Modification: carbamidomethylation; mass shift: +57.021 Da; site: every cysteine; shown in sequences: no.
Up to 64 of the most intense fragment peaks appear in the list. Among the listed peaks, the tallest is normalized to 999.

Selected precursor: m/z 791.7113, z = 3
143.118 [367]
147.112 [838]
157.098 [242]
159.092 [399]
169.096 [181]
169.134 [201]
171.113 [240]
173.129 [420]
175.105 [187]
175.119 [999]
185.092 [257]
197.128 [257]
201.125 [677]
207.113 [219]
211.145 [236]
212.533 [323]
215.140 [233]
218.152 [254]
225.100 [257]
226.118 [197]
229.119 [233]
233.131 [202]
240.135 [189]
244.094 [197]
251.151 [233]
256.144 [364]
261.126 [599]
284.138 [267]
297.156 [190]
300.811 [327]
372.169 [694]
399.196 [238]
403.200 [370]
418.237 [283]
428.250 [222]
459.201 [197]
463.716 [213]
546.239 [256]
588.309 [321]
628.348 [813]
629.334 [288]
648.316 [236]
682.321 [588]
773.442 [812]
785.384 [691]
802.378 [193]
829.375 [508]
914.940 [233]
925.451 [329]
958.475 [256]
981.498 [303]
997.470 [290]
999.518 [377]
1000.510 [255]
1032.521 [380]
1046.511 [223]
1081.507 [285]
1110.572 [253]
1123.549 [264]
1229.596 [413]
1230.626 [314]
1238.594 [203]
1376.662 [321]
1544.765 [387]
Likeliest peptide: YAHSSPWPAFTETIHEDSVAK 0.99
Modified residues: none | Share of listed intensity explained: 35% | Stretches of unproven order: Y1-H3, P6-W7, T11-E12, T13-I14, E16-V19
Assignments: y1 147.11; imm. W 159.09; y2-17 201.13; a2 207.11; y2 218.15; b3 372.17; b4 459.20; b8(2+) 463.72; b5 546.24; y6 648.32; y7 785.38; b7 829.38; y9-18 981.50; b9 997.47; y9 999.52; y10-18 1110.57; y11 1229.60; y12 1376.66; y14 1544.77

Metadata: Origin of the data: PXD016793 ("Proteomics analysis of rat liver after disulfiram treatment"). Source species: Rattus norvegicus. The proteins had been digested by trypsin. The mass spectrometer used was Q Exactive, with HCD as the fragmentation method.